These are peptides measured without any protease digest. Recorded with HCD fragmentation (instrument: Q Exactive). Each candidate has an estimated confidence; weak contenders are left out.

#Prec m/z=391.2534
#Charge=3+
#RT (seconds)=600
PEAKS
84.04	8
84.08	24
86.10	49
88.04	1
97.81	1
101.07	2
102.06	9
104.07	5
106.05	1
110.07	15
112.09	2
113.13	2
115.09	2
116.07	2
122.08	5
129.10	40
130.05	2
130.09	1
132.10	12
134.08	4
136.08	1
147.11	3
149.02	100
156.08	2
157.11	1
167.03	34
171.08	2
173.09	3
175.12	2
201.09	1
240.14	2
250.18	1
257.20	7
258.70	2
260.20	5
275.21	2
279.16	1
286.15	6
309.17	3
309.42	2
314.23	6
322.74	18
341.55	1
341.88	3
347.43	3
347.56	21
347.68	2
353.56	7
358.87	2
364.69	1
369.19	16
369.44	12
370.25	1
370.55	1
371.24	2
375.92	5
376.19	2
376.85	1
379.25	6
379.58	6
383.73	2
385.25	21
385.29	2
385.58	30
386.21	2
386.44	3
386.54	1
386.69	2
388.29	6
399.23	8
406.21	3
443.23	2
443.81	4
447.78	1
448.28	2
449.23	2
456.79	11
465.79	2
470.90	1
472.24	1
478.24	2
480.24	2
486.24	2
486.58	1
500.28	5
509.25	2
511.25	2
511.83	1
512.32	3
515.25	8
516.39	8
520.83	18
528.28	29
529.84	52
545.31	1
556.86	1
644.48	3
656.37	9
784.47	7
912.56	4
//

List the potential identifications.
1. RELEKKKKL, 0.90

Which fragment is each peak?
mz,ion
84.04,Imm-E-H2O
84.08,Imm-K-NH3
86.10,Imm-L/I
102.06,Imm-E
112.09,Imm-R-NH3
132.10,y1+
250.18,y4-NH3++
258.70,y4++
260.20,y2+
286.15,b2+
314.23,y5-NH3++
322.74,y5++
371.24,a3+
383.73,b6-H2O++
385.25,parent-H2O+++
385.29,int(KKK)
385.58,parent-NH3+++
388.29,y3+
399.23,b3+
443.81,y7++
447.78,b7-H2O++
448.28,b7-NH3++
456.79,b7++
500.28,a4+
511.25,b4-NH3+
511.83,b8-H2O++
512.32,b8-NH3++
516.39,y4+
520.83,b8++
528.28,b4+
644.48,y5+
656.37,b5+
784.47,b6+
912.56,b7+

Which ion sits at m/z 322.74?
The m/z 322.74 peak is y5++, meaning the last 5 residues (KKKKL), charge 2+.

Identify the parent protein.
Centriolin (CNTRL, Q7Z7A1), residues 952 to 960.